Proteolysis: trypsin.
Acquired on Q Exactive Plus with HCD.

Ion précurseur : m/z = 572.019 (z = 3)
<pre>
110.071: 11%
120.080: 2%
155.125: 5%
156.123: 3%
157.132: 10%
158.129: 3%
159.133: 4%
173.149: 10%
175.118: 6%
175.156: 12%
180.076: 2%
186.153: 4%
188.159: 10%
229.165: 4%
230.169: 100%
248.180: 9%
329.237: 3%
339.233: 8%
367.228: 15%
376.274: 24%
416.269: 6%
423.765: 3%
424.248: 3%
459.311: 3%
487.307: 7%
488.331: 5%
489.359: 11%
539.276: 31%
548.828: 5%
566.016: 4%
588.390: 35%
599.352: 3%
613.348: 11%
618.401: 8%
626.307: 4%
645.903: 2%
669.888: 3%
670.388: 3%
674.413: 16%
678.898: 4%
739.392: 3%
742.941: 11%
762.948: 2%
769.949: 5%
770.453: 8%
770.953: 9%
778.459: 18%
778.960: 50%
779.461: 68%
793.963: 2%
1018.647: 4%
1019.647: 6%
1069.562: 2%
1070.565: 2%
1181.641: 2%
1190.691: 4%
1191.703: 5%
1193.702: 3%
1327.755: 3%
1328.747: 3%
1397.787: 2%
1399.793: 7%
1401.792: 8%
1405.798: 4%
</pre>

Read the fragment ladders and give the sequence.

In neutral form, the 3+ precursor at m/z 572.019 has a mass of 1713.035 Da.

Stepping through the y ions from the C-terminus, beginning from water plus a proton (19.018):
y1 376.274: +357.256 = K(+229.16)
y2 489.359: +113.085 = L/I
y3 618.401: +129.042 = E
Step from the final y ion to the whole peptide (MH+): 1095.64 = an unassigned stretch

The b series is read from the N-terminus and starts from a proton (1.007):
b1 367.228: +366.221 = H with the terminal +229.16
b2 424.248: +57.020 = G
b3 539.276: +115.028 = D
b4 626.307: +87.031 = S
b5 739.392: +113.085 = L/I

Joining the ladders at b 739.392 and y 618.401: 357.26 = K(+229.16)

We match the spectrum to (+229.16)-HGDSLK(+229.16)EIK(+229.16), calculated mass 1713.039 Da. The mass differences alone cannot distinguish L from I.

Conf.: 99%
Labelled peaks: y1 at 376.27 | y2 at 489.36 | y3 at 618.40 | y4^2 at 488.33 | y6^2 at 588.39 | y7^2 at 645.90 | y8^2 at 674.41 | b1 at 367.23 | b2 at 424.25 | b3 at 539.28 | b4 at 626.31 | b5 at 739.39 | b6^2 at 548.83 | b7^2 at 613.35 | b8^2 at 669.89 | a1 at 339.23 | precursor-H2O^3 at 566.02 | Imm-H at 110.07 | cleaved tag at 230.17 | b8^2 iso1 at 670.39